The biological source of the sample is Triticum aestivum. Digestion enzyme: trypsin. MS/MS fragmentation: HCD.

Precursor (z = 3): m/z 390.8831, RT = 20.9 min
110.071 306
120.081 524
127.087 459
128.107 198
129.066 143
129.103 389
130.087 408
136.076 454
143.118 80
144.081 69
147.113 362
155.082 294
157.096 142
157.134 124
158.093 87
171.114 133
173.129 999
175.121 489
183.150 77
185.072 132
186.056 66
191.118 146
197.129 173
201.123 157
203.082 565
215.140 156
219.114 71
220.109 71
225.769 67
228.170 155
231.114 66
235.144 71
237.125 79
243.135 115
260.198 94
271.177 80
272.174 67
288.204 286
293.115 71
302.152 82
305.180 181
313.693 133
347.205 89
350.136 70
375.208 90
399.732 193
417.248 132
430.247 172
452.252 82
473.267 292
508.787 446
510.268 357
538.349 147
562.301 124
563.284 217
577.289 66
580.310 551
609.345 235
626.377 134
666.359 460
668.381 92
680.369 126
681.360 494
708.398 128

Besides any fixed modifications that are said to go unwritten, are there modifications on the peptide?
No modifications to list.

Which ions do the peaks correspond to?
| m/z | ion |
|---|---|
| 175.121 | y1 |
| 272.174 | y2 |
| 626.377 | y5 |
| 313.693 | y5^2+ |
| 399.732 | y7^2+ |
| 473.267 | y8^2+ |
| 508.787 | y9^2+ |
| 155.082 | b2 |
| 158.093 | y1-NH3 |
| 609.345 | y5-NH3 |
| 305.180 | y5-NH3^2+ |
| 127.087 | a2 |
| 120.081 | imm(F) |

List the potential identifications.
GPAFTAPTRPR, near certain

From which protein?
Ribosomal protein (CFC21_012140, A0A9R1IWT2), residues 90 to 100 (shared; other genes: 1).